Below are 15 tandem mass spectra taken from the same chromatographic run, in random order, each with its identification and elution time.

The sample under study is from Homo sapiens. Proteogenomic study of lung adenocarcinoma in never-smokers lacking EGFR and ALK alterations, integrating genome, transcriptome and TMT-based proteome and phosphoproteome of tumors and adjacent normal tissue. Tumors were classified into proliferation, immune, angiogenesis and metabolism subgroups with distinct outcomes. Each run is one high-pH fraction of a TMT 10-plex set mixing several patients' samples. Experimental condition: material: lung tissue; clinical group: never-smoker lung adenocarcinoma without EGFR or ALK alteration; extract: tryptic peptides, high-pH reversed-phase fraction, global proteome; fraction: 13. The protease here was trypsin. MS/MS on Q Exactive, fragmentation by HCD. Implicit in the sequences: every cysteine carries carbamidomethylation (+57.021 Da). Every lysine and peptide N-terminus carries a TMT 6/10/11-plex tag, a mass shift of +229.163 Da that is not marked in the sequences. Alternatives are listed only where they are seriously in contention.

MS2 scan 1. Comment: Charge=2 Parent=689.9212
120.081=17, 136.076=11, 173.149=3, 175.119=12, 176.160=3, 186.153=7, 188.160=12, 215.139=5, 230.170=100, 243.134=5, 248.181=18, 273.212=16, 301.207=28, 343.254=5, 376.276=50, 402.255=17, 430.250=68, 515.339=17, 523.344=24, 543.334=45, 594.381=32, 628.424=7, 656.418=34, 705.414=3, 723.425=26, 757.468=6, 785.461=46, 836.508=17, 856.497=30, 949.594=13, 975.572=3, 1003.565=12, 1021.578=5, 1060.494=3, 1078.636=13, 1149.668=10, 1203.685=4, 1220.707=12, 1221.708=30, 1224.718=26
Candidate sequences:
* AELLEAFK: 0.99
Assigned peaks: {"F immonium": 120.081, "int. EL-CO": 215.139, "intact tag": 230.170, "int. EL": 243.134, "a1": 273.212, "b1": 301.207, "y1": 376.276, "a2": 402.255, "b2": 430.250, "a3": 515.339, "y2": 523.344, "b3": 543.334, "y3": 594.381, "a4": 628.424, "b4": 656.418, "y4-H2O": 705.414, "y4": 723.425, "a5": 757.468, "b5": 785.461, "y5": 836.508, "b6": 856.497, "y6": 949.594, "a7": 975.572, "b7": 1003.565, "y7": 1078.636}
Recorded at 163.6 min

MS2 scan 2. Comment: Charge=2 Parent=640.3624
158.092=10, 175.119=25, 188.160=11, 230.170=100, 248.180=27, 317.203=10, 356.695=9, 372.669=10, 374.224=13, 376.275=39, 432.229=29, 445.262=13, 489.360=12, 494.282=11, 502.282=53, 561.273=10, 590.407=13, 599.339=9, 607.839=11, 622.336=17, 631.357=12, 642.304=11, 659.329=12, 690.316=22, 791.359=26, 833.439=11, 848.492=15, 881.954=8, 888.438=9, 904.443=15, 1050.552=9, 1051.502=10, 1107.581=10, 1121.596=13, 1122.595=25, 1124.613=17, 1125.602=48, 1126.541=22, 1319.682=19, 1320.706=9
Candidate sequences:
* SDEETLK: 0.99
Assigned peaks: {"intact tag": 230.170, "b1": 317.203, "y1": 376.275, "b2": 432.229, "y2": 489.360, "b3": 561.273, "y3": 590.407, "parent-H2O(2+)": 631.357, "b4": 690.316, "b5": 791.359, "y5": 848.492, "b6": 904.443}
Recorded at 101.9 min

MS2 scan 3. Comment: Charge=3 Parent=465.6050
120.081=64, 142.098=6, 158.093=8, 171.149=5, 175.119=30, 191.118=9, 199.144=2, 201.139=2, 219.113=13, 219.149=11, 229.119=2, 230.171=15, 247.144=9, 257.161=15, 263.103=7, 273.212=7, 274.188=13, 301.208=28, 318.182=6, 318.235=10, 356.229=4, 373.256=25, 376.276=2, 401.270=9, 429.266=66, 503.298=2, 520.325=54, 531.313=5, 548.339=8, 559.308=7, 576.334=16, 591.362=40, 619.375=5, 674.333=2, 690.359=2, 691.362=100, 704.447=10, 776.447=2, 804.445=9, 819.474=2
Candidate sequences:
* AQFDLAFVVR: 0.99
Assigned peaks: {"F immonium": 120.081, "y1-NH3": 158.093, "int. VV-CO": 171.149, "y1": 175.119, "int. AF-CO": 191.118, "int. VV": 199.144, "int. AF": 219.113, "int. FV-CO": 219.149, "int. DL": 229.119, "intact tag": 230.171, "int. FV": 247.144, "y2-NH3": 257.161, "int. FD": 263.103, "a1": 273.212, "y2": 274.188, "b1": 301.208, "int. AFV": 318.182, "y3-NH3": 356.229, "y3": 373.256, "a2": 401.270, "b2": 429.266, "y4-NH3": 503.298, "y4": 520.325, "a3": 548.339, "b3-NH3": 559.308, "b3": 576.334, "y5": 591.362, "b4-NH3": 674.333, "b4": 691.362, "y6": 704.447, "a5": 776.447, "b5": 804.445, "y7": 819.474}
Recorded at 165.5 min

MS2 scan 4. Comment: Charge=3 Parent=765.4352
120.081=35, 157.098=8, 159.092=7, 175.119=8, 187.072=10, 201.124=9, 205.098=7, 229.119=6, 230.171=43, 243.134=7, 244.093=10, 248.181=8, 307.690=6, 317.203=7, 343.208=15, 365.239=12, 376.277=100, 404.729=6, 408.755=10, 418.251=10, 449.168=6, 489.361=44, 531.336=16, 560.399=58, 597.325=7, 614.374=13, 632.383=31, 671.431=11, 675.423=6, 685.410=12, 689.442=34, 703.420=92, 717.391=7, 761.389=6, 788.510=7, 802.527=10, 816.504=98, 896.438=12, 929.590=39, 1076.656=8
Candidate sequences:
* STITALLFGEDDLEALK: 0.99
Assigned peaks: {"F immonium": 120.081, "int. GE": 187.072, "int. DL-CO": 201.124, "int. FG": 205.098, "int. DL": 229.119, "intact tag": 230.171, "int. LE": 243.134, "b1": 317.203, "y1": 376.277, "b2": 418.251, "int. FGED": 449.168, "y2": 489.361, "b3": 531.336, "y3": 560.399, "b4-H2O": 614.374, "b4": 632.383, "y4-H2O": 671.431, "a5": 675.423, "b5-H2O": 685.410, "y4": 689.442, "b5": 703.420, "a6": 788.510, "y5": 802.527, "b6": 816.504, "b7": 929.590, "b8": 1076.656}
Recorded at 180.3 min

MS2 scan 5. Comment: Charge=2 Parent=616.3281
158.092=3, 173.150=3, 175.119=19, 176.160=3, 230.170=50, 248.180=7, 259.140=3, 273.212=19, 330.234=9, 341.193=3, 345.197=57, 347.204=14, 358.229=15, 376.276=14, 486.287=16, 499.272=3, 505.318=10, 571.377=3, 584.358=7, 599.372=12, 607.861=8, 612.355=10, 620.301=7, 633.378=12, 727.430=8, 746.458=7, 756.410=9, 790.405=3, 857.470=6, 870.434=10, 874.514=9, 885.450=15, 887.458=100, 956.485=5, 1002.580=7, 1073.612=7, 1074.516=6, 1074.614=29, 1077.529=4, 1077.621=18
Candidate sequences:
* DPGISGEATR: 0.99
Assigned peaks: {"y1-NH3": 158.092, "y1": 175.119, "intact tag": 230.170, "y2-NH3": 259.140, "b1": 345.197, "y3": 347.204, "b3": 499.272, "a4": 584.358, "b4": 612.355, "y6": 620.301, "b6": 756.410, "y8": 790.405, "y9-NH3": 870.434, "b7": 885.450, "y9": 887.458, "b8": 956.485}
Recorded at 92.6 min

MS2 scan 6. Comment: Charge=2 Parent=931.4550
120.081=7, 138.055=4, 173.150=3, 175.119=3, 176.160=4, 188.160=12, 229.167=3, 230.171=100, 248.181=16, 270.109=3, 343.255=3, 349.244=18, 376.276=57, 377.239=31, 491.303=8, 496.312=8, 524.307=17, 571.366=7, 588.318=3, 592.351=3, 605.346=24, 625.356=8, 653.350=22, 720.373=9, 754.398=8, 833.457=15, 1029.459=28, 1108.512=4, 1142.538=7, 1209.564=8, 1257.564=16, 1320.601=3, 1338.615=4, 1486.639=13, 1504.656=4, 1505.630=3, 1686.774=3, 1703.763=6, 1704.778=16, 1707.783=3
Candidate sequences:
* FFETCDLDNDK: 0.99
Assigned peaks: {"F immonium": 120.081, "intact tag": 230.171, "a1": 349.244, "y1": 376.276, "b1": 377.239, "y2": 491.303, "a2": 496.312, "b2": 524.307, "y3-NH3": 588.318, "y3": 605.346, "a3": 625.356, "b3": 653.350, "y4": 720.373, "b4": 754.398, "y5": 833.457, "b6": 1029.459, "y7": 1108.512, "b7": 1142.538, "y8": 1209.564, "b8": 1257.564, "y9-H2O": 1320.601, "y9": 1338.615, "b10": 1486.639}
Recorded at 155.0 min

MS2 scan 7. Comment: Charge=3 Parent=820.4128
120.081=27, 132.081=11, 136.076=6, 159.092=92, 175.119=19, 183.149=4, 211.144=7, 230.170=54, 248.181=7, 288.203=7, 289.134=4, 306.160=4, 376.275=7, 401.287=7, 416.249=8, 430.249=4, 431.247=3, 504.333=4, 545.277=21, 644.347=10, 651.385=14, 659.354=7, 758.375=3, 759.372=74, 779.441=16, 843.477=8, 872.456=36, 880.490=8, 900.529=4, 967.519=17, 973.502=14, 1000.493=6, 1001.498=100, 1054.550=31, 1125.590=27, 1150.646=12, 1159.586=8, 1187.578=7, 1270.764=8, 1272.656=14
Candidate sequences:
* AEDVDLEWFASSTQSYILR: 0.99
Assigned peaks: {"F immonium": 120.081, "Y immonium": 136.076, "W immonium": 159.092, "y1": 175.119, "intact tag": 230.170, "y2": 288.203, "y3": 401.287, "b2": 430.249, "b3": 545.277, "b4": 644.347, "y5": 651.385, "b5": 759.372, "y6": 779.441, "b6": 872.456, "y7": 880.490, "y8": 967.519, "a7": 973.502, "b7": 1001.498, "y9": 1054.550, "y10": 1125.590, "a8": 1159.586, "b8": 1187.578, "y11": 1272.656}
Recorded at 177.0 min

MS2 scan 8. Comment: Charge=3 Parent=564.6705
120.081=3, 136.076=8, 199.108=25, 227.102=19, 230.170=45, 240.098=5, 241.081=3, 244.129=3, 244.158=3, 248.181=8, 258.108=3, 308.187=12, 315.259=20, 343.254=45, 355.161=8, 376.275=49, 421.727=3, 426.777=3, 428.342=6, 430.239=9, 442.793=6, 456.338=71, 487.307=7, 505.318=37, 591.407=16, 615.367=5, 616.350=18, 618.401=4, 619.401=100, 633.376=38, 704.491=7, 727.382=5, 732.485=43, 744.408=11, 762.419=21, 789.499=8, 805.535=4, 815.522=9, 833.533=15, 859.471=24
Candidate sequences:
* ILYLTPEQEK: 0.99
Assigned peaks: {"Y immonium": 136.076, "int. TP": 199.108, "int. PE": 227.102, "intact tag": 230.170, "int. EQ-H2O": 240.098, "y2-H2O(2+)": 244.158, "int. EQ": 258.108, "y3-H2O(2+)": 308.187, "a1": 315.259, "b1": 343.254, "int. PEQ": 355.161, "y1": 376.275, "y5-NH3(2+)": 421.727, "a2": 428.342, "y5(2+)": 430.239, "b2": 456.338, "y2-H2O": 487.307, "y2": 505.318, "a3": 591.407, "y3-H2O": 615.367, "y3-NH3": 616.350, "b3": 619.401, "y3": 633.376, "a4": 704.491, "b4": 732.485, "y4-H2O": 744.408, "y4": 762.419, "a5": 805.535, "b5-H2O": 815.522, "b5": 833.533, "y5": 859.471}
Recorded at 155.1 min

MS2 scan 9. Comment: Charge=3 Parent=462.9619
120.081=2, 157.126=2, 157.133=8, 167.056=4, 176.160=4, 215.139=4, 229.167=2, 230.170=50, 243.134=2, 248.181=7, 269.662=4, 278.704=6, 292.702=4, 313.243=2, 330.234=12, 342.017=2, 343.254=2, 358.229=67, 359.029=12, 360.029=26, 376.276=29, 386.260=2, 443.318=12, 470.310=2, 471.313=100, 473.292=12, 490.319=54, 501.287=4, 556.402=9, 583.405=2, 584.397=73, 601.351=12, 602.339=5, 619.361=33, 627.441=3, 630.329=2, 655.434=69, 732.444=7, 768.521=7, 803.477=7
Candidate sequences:
* QLIALENK: 0.99
Assigned peaks: {"int. LE-CO": 215.139, "intact tag": 230.170, "int. LE": 243.134, "a1": 330.234, "b1": 358.229, "y1": 376.276, "a2": 443.318, "b2": 471.313, "y2-NH3": 473.292, "y2": 490.319, "a3": 556.402, "b3": 584.397, "y3-H2O": 601.351, "y3-NH3": 602.339, "y3": 619.361, "a4": 627.441, "b4": 655.434, "y4": 732.444, "b5": 768.521, "y5": 803.477}
Recorded at 142.3 min

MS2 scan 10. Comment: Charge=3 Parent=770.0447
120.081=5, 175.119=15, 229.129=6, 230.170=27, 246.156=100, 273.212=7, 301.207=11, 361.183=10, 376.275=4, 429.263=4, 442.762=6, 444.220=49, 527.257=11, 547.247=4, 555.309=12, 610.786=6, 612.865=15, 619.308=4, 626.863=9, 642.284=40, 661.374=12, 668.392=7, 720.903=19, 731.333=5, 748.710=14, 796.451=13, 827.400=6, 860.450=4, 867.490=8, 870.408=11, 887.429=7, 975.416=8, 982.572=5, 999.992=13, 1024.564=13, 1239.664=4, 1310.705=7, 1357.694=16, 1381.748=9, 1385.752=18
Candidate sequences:
* AM(+15.99)GNLQIDFADPSRADDAR: 0.99
Assigned peaks: {"F immonium": 120.081, "y1": 175.119, "y2-NH3": 229.129, "intact tag": 230.170, "y2": 246.156, "a1": 273.212, "b1": 301.207, "y3": 361.183, "y8(2+)": 444.220, "int. PSRAD": 527.257, "y5": 547.247, "b4-CH4SO": 555.309, "y11(2+)": 610.786, "b4": 619.308, "int. PSRADD": 642.284, "b5-CH4SO": 668.392, "parent-CH4SO(3+)": 748.710, "b6-CH4SO": 796.451, "b6": 860.450, "y8-NH3": 870.408, "y8": 887.429, "b8-CH4SO": 1024.564, "b11-CH4SO": 1357.694}
Recorded at 136.7 min

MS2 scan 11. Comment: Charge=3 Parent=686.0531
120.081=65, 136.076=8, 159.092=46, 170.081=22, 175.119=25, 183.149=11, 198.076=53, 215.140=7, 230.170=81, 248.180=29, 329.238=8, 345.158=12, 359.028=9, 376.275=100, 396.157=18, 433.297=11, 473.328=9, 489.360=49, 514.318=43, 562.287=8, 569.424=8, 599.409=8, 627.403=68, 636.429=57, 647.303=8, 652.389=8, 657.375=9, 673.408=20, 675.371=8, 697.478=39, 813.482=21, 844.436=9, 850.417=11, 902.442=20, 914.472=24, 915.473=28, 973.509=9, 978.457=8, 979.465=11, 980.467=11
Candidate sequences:
* VANIWCSFNVFLK: 0.99
Assigned peaks: {"F immonium": 120.081, "W immonium": 159.092, "intact tag": 230.170, "b1": 329.238, "y1": 376.275, "y2": 489.360, "b3": 514.318, "a4": 599.409, "b4": 627.403, "y3": 636.429, "b5": 813.482, "b6": 973.509}
Recorded at 180.4 min

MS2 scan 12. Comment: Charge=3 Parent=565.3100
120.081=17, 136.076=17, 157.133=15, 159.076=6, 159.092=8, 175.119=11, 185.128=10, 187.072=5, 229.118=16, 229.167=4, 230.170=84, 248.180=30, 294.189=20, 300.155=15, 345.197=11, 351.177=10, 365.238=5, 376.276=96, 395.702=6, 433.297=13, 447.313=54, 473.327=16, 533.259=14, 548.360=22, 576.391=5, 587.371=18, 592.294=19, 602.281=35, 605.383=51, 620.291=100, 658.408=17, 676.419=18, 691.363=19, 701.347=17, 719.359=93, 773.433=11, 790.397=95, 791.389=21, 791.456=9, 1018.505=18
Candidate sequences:
* DMGSVALDAGTAK: 0.99
Assigned peaks: {"int. AL-CO": 157.133, "int. GT": 159.076, "int. AL": 185.128, "int. DA": 187.072, "int. LD": 229.118, "intact tag": 230.170, "y4-H2O(2+)": 294.189, "int. ALD": 300.155, "b1": 345.197, "y1": 376.276, "y2": 447.313, "b3": 533.259, "y3": 548.360, "y4-H2O": 587.371, "a4": 592.294, "b4-H2O": 602.281, "y4": 605.383, "b4": 620.291, "y5-H2O": 658.408, "y5": 676.419, "a5": 691.363, "b5-H2O": 701.347, "b5": 719.359, "y6-H2O": 773.433, "b6": 790.397, "b8": 1018.505}
Recorded at 136.8 min

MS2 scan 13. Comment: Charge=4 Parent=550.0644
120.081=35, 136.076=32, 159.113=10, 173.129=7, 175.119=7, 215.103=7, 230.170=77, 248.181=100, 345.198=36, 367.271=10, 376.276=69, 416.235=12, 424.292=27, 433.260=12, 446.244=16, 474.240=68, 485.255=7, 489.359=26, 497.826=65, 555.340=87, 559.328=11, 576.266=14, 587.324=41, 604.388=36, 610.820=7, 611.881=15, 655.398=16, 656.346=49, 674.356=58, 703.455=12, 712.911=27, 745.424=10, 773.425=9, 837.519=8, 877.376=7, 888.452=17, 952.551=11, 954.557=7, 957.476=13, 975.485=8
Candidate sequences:
* DEISVDSLDFNKK: 0.99
Assigned peaks: {"F immonium": 120.081, "int. VD": 215.103, "intact tag": 230.170, "b1": 345.198, "y2(2+)": 367.271, "y1": 376.276, "y3(2+)": 424.292, "a2": 446.244, "b2": 474.240, "y4(2+)": 497.826, "y5(2+)": 555.340, "a3": 559.328, "b3": 587.324, "y6(2+)": 611.881, "y7(2+)": 655.398, "b4-H2O": 656.346, "b4": 674.356, "y8(2+)": 712.911, "a5": 745.424, "b5": 773.425, "b6": 888.452, "b7-H2O": 957.476, "b7": 975.485}
Recorded at 148.1 min

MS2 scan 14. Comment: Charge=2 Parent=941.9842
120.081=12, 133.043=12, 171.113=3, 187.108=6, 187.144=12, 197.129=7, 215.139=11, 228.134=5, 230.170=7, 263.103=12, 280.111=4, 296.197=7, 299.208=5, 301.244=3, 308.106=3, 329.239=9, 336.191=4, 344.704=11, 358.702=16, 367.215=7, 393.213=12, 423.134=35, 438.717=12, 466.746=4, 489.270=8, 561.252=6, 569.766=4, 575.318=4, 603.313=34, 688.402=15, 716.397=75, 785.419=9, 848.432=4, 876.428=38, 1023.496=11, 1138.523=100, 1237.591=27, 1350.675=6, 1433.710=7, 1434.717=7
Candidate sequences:
* VCNICFDVLTLGGVS: 0.99
Assigned peaks: {"F immonium": 120.081, "C(cam) immonium": 133.043, "int. LG": 171.113, "y2-H2O": 187.108, "int. LT-CO": 187.144, "int. LT-H2O": 197.129, "int. LT": 215.139, "int. NI": 228.134, "intact tag": 230.170, "int. FD": 263.103, "int. CF-CO": 280.111, "a1": 301.244, "int. CF": 308.106, "b1": 329.239, "int. CFD": 423.134, "b2": 489.270, "a3": 575.318, "b3": 603.313, "a4": 688.402, "b4": 716.397, "a5": 848.432, "b5": 876.428, "b6": 1023.496, "b7": 1138.523, "b8": 1237.591, "b9": 1350.675, "b10-H2O": 1433.710, "b10-H2O iso1": 1434.717}
Recorded at 180.9 min

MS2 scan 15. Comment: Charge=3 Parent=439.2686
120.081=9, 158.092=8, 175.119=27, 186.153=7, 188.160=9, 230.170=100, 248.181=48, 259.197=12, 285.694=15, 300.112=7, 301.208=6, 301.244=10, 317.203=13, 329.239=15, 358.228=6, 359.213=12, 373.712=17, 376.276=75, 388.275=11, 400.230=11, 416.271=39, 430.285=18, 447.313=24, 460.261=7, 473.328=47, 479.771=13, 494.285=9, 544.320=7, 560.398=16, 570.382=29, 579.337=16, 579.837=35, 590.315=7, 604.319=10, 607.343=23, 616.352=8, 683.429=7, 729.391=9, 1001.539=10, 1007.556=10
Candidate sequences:
* VTCRPPK: 0.99
Assigned peaks: {"intact tag": 230.170, "y3(2+)": 285.694, "a1": 301.244, "b1": 329.239, "b4(2+)": 373.712, "y1": 376.276, "b2": 430.285, "y2": 473.328, "y6(2+)": 494.285, "y3": 570.382, "b3": 590.315, "b4-NH3": 729.391}
Recorded at 84.9 min